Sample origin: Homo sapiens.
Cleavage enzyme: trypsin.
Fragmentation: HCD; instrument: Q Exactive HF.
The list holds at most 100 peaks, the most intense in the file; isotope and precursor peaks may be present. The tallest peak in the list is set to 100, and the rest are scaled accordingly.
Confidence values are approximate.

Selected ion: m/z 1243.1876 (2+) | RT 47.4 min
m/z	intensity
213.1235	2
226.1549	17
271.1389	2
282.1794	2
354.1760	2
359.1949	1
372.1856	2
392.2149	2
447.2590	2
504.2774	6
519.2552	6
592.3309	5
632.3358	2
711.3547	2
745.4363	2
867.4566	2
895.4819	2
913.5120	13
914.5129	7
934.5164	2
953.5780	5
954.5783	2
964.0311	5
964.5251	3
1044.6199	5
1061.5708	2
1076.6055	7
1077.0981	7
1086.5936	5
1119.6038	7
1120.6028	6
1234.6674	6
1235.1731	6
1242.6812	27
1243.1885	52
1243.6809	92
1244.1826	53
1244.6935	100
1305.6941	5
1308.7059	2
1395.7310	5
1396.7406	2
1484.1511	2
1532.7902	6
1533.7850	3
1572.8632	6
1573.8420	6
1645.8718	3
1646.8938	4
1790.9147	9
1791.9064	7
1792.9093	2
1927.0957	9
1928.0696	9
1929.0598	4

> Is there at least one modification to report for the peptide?
None.

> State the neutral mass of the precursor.
Result 2484.361 Da; calc: (m/z − 1.00728) × 2.

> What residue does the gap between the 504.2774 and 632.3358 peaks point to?
The distance between the peaks is 128.0584, which fits the residue mass of glutamine (Q), 128.0586.

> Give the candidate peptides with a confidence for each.
IGYPKPALLHSTFFPALQGAQTK 0.99

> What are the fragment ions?
internal PK 226.1549; internal PAL 282.1794; y(3)-17 359.1949; y(4) 447.2590; y(5) 504.2774; y(6) 632.3358; y(7) 745.4363; y(9) 913.5120; y(9)+i 914.5129; b(9) 953.5780; b(9)+i 954.5783; y(18)^2 964.0311; y(18)^2+i 964.5251; y(20)^2 1076.6055; y(20)^2+i 1077.0981; b(21)^2 1119.6038; precursor-17^2 1234.6674; precursor-17^2+i 1235.1731; precursor^2 1243.1885; precursor^2+i 1243.6809; precursor^2+2i 1244.1826; precursor^2+3i 1244.6935; y(12) 1308.7059; y(13) 1395.7310; y(13)+i 1396.7406; y(14) 1532.7902; y(14)+i 1533.7850; b(14) 1572.8632; y(15) 1645.8718

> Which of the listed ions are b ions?
b9, b14 and b21.